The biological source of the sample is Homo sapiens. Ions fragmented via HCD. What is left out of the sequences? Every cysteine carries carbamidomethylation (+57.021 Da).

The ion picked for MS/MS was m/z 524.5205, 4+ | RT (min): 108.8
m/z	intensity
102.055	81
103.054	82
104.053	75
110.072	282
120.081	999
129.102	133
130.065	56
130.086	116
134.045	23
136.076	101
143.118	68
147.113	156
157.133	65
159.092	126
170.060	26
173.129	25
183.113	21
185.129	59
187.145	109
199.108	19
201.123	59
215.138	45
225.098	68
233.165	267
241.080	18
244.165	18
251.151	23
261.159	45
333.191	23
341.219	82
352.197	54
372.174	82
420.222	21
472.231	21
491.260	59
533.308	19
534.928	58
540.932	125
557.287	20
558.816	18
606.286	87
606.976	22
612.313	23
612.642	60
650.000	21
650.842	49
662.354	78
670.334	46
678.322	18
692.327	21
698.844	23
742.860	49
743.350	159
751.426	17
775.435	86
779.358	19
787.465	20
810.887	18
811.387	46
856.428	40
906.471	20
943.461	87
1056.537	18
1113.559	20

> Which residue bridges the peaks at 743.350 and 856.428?
That is a gap of 113.078, so it matches leucine or isoleucine (L/I) (residue mass 113.084).

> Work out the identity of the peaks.
y1 +K at 147.113 | y2 +W at 333.191 | y4 +GT at 491.260 | y5 +D at 606.286 | y6 +H at 743.350 | y6 2+ at 372.174 | y7 +I at 856.428 | y8 +S at 943.461 | y8 2+ at 472.231 | y9 +L at 1056.537 | y10 +G at 1113.559 | y10 2+ at 557.287 | y12 2+ +PE at 670.334 | y13 2+ +G at 698.844 | y15 2+ +HS at 810.887 | y15 3+ at 540.932 | y17 3+ +TI at 612.313 | y18 3+ +L at 650.000 | b2 +FL at 261.159 | y1-H2O at 129.102 | y1-NH3 at 130.086 | a2 at 233.165 | internal LS-CO at 173.129 | internal LS-H2O at 183.113 | internal LT-CO at 187.145 | internal LS at 201.123 | internal LT at 215.138 | internal HS at 225.098 | internal IH at 251.151 | internal TIH at 352.197 | imm. E at 102.055 | imm. H at 110.072 | imm. F at 120.081 | imm. W at 159.092

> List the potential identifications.
* FLTIHSGPEGLSIHDGTWK, near certain, 99%